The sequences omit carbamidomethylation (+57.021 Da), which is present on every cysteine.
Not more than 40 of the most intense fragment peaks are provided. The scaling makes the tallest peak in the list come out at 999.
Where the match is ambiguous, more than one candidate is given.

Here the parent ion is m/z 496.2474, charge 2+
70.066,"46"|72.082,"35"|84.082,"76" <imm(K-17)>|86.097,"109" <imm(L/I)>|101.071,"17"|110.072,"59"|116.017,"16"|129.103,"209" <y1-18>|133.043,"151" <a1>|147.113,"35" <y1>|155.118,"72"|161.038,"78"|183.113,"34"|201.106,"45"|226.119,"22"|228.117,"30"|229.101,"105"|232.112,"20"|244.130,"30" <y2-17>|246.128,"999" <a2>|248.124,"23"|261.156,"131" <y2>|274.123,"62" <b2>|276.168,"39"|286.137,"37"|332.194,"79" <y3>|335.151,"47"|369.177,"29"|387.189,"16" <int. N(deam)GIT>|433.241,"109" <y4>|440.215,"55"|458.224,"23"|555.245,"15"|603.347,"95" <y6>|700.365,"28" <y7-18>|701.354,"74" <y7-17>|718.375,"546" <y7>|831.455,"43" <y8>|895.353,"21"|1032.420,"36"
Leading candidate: CIN(deam)GITANK, 99%
Modified residues: deamidation on N3
Theoretical neutral mass: 990.4804 Da
Share of listed intensity explained: 76%
Bonds covered: 7 of 8
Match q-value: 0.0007
Order taken from the database: G4-I5

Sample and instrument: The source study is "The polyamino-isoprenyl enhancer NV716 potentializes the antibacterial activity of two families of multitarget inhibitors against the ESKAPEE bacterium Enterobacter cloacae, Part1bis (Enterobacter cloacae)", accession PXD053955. The sample derives from Enterobacter cloacae. The sample: strain: ATCC 23355; material: cell lysate; extract: streptavidin enrichment of click-labelled proteins. Protease: trypsin. Spectrometer: Q Exactive Plus. Multiply charged fragments may be listed at their singly charged m/z, since the data were charge-deconvoluted.